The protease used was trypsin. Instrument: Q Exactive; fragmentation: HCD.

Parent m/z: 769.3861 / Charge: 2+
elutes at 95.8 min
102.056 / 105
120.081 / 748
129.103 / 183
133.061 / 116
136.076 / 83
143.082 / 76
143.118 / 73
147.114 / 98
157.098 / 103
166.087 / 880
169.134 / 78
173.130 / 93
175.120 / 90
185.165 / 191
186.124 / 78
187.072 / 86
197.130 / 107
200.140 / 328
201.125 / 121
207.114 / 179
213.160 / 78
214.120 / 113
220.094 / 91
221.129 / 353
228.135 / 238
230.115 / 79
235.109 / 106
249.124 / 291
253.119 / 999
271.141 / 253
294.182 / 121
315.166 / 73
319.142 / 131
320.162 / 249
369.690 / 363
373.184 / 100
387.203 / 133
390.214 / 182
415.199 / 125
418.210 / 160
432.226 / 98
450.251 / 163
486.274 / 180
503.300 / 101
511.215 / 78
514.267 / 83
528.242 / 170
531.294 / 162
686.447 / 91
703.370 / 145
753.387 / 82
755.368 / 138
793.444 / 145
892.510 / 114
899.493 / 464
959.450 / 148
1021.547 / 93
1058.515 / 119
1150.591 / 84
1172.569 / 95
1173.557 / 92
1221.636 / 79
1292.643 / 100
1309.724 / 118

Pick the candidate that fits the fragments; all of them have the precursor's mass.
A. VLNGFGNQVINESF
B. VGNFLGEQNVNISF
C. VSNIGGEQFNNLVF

(B)

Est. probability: 99%
What each peak is: Imm-E (102.056) | Imm-F (120.081) | a2 (129.103) | b2 (157.098) | y1 (166.087) | y2-H2O (235.109) | y2 (253.119) | b3 (271.141) | int(NIS) (315.166) | int(GNF) (319.142) | a4 (390.214) | b4 (418.210) | int(GNFL) (432.226) | a5 (503.300) | b5-NH3 (514.267) | b5 (531.294) | b9 (959.450) | b10 (1058.515) | b11 (1172.569)